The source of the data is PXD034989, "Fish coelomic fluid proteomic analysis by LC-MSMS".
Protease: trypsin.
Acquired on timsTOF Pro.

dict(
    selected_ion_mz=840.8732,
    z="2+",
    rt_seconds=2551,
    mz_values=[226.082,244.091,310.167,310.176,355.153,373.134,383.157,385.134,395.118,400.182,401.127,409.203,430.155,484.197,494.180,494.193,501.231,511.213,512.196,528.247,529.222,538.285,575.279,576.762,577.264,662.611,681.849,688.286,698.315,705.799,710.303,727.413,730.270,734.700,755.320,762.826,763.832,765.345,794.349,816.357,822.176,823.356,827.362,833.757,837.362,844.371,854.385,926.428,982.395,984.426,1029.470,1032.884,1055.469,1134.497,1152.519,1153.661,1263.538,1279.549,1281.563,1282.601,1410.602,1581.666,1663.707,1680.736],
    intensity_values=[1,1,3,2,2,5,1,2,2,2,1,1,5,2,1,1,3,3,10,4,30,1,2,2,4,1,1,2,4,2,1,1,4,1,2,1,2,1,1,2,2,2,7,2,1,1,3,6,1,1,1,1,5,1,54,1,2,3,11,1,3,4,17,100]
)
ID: VGNEEPEVEC[Carbamidomethyl]DIYK - very strong, 99%
Explained intensity: 79%
Bonds covered: 11 of 13
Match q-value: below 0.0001
Protein: Zinc finger CCCH domain-containing protein 13-like (LOC113065217, A0A6P6M6S0)
Protein positions: 240-253
Observed mass: 1679.732 Da
Fragment matches: y2 310.176; y4 538.285; y5 698.315; y6 827.362; y7 926.428; y8 1055.469; y9 1152.519; y9 2+ 576.762; y10 1281.563; y11 1410.602; y11 2+ 705.799; y12 2+ 762.826; y13 1581.666; b4 400.182; b5 529.222; b7 755.320; b8 854.385; y9-H2O 1134.497; y10-H2O 1263.538; b4-NH3 383.157; b5-H2O 511.213; b5-NH3 512.196; b8-NH3 837.362; a5 501.231; prec 1680.736; internal NE-H2O 226.082; internal NE 244.091; internal NEE 373.134; internal GNEE 430.155; internal PEVEC[Carbamidomethyl]D 730.270